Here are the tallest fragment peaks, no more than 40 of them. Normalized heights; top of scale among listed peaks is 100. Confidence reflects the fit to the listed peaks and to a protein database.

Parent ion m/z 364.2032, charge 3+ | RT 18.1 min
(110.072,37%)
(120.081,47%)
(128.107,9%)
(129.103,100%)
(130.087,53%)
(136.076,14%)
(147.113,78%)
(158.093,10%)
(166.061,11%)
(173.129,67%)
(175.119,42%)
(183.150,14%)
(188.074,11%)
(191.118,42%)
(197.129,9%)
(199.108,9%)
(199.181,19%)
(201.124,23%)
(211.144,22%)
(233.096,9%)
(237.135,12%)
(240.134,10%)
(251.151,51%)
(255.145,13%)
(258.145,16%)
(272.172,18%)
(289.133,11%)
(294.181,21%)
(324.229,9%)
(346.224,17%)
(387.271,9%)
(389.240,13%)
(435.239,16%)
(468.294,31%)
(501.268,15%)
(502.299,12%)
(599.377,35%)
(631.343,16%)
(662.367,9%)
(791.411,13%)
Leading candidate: TVVENIC(+57.02)KK
Conf.: very strong
Monoisotopic mass: 1089.5852 Da; Precursor error: +2.3 ppm; Intensity explained: 37%; Bond coverage: 5 of 8; Taxon: Mus musculus; Precursor neutral mass: 1089.588 Da
Fragment annotation:
ion	m/z
y1-H2O	129.103
y1-NH3	130.087
y1	147.113
a2	173.129
b2	201.124
y3	435.239
y5	662.367
y6	791.411

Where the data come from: organism=Mus musculus. Sample details: strain: C57BL/6J; material: isolated lung alveolar type 2 cells; genotype: Sftpc I73T knock-in (I73T/CreERT). Proteins were proteolysed with trypsin. Data were collected with HCD fragmentation on Q Exactive HF.